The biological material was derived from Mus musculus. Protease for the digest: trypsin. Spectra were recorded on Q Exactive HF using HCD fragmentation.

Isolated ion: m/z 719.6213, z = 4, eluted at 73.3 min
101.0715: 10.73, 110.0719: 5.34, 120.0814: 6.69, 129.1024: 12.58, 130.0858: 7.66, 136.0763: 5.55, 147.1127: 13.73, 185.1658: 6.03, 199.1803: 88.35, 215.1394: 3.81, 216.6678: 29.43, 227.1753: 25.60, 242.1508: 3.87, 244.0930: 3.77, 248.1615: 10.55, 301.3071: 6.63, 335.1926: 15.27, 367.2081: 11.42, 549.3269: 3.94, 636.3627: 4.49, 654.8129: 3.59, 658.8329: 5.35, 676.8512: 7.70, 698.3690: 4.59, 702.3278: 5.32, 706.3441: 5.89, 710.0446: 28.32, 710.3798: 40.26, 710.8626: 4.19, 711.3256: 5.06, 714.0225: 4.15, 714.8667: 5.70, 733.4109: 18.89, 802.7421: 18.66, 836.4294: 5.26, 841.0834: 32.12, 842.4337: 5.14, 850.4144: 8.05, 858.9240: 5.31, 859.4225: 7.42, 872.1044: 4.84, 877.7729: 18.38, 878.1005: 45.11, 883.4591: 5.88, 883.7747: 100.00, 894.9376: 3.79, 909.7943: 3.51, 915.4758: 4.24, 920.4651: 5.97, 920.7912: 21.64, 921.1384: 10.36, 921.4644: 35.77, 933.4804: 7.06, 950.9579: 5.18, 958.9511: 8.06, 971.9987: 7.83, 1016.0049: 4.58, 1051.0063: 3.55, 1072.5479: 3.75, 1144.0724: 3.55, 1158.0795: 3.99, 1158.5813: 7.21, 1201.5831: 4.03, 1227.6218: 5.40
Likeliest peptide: LLQDYDLRASNPREALSPCPSTISTK (confident, 99%)
Precursor error: +0.5 ppm
Backbone bonds with an ion: 12 of 25
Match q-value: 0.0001
From protein: Calmodulin-regulated spectrin-associated protein 2 (Camsap2, Q8C1B1)
Neutral mass: 2874.456 Da
Order not shown by the fragments: Y5-D6, L7-S17, P18-C19, T22-I23
Peak labels:
mz,ion
101.07,Q immonium
129.10,y1-H2O
130.09,y1-NH3
136.08,Y immonium
147.11,y1
199.18,a2
215.14,int TI
227.18,b2
242.15,int LQ
244.09,int QD
248.16,y2
335.19,y3
367.21,y7++
549.33,y5
636.36,y6
710.04,y20+++
710.38,y20+++ iso1
733.41,y7
802.74,y22+++
841.08,y23+++
883.77,y24+++
921.46,y25+++
933.48,y9
972.00,b17++
1158.58,b10-NH3